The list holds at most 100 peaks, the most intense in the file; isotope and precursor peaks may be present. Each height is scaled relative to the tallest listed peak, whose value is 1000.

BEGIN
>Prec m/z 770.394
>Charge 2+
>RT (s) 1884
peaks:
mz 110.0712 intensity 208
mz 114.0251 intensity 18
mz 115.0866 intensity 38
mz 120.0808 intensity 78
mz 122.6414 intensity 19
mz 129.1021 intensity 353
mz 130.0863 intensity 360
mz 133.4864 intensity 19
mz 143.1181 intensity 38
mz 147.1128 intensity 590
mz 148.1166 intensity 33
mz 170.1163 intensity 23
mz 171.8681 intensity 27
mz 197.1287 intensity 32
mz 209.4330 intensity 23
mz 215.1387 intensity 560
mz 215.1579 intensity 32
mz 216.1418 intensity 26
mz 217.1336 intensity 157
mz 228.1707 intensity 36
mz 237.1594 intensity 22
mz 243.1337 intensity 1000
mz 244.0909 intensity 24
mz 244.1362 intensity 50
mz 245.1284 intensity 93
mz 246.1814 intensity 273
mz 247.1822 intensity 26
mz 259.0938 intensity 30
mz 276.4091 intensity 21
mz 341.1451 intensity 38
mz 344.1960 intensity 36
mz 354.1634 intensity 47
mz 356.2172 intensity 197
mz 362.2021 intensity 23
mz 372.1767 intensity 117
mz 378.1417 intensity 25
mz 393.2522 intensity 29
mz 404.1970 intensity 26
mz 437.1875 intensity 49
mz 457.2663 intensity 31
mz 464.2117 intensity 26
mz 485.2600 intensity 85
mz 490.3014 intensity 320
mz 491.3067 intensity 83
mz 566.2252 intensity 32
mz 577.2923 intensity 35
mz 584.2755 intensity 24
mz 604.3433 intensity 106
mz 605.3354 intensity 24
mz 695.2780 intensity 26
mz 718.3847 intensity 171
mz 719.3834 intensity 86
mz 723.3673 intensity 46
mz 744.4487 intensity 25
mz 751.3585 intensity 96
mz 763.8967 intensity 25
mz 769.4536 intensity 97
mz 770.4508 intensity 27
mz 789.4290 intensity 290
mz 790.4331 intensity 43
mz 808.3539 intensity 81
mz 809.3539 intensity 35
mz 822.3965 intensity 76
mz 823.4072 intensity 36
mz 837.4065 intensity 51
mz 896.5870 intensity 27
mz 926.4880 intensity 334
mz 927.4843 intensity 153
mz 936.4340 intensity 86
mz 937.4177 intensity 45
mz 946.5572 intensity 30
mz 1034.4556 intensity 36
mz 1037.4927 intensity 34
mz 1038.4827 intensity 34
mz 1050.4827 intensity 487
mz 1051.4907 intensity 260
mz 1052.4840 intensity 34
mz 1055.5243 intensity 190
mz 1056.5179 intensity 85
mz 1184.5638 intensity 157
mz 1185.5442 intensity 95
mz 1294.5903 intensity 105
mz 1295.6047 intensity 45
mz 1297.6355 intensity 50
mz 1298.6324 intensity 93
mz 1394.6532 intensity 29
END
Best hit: LELEEHANNPFVK
How sure: 0.99
Close rivals: none
Modifications: none | Share of listed intensity explained: 84% | From protein: Acyl-[acyl-carrier-protein]--UDP-N-acetylglucosamine O-acyltransferase (lpxA, O25927) | Species: Helicobacter pylori
Fragment annotation:
243.1337 → b2
147.1128 → y1
215.1387 → a2
1050.4827 → b9
130.0863 → y1-17
129.1021 → y1-18
926.4880 → y8
490.3014 → y4
789.4290 → y7
246.1814 → y2
1051.4907 → b9 isotope
110.0712 → H immonium
356.2172 → b3
1055.5243 → y9
718.3847 → y6
217.1336 → int. PF-28
1184.5638 → y10
927.4843 → y8 isotope
372.1767 → int. ELE
604.3433 → y5
1294.5903 → b11
751.3585 → b6
245.1284 → int. PF
936.4340 → b8
719.3834 → y6 isotope
485.2600 → b4
491.3067 → y4 isotope
120.0808 → F immonium
822.3965 → b7
244.1362 → b2 isotope
1297.6355 → y11
437.1875 → int. HANN
354.1634 → int. ELE-18
723.3673 → a6
1295.6047 → b11 isotope
790.4331 → y7 isotope
228.1707 → y2-18
344.1960 → int. PFV
823.4072 → b7 isotope
1038.4827 → y9-17
148.1166 → y1 isotope
457.2663 → a4
259.0938 → int. EE
393.2522 → y3
247.1822 → y2 isotope
216.1418 → a2 isotope
584.2755 → y10-17^2+

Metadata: Conditions of this sample: organism: Helicobacter pylori. Digestion protease: trypsin.